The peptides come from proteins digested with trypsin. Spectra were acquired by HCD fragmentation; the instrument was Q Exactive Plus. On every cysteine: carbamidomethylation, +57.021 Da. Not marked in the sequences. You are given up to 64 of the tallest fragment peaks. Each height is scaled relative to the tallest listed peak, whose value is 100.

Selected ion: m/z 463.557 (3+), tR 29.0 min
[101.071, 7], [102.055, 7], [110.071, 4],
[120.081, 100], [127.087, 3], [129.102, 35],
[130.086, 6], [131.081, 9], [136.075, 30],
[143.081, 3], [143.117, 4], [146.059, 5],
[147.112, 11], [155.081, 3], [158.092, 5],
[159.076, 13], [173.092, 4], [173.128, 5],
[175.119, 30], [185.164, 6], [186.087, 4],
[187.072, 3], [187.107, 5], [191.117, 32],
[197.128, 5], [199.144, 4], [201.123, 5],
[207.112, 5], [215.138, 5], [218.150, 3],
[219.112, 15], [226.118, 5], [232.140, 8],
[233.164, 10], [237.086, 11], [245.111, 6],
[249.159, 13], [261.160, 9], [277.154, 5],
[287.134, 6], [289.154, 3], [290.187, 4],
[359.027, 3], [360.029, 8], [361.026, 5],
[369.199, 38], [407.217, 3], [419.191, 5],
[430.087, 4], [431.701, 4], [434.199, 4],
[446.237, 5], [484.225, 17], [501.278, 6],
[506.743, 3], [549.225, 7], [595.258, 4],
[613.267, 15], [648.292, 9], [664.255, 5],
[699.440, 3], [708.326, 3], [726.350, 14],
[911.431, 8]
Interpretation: FASATGQLEDHGR, 99%
Modifications: none | Molecular formula: C58H89N19O21 | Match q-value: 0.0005
What each peak is: 101.071: immonium Q | 102.055: immonium E | 110.071: immonium H | 120.081: immonium F | 131.081: int(AS-CO) | 155.081: int(AT-H2O) | 158.092: y1-NH3 | 159.076: int(AS) | 173.092: int(AT) | 175.119: y1 | 186.087: int(GQ) | 191.117: a2 | 219.112: b2 | 232.140: y2 | 287.134: int(TGQ) | 369.199: y3 | 419.191: y7-NH3^2 | 484.225: y4 | 506.743: y9^2 | 595.258: y5-H2O | 613.267: y5 | 726.350: y6 | 911.431: y8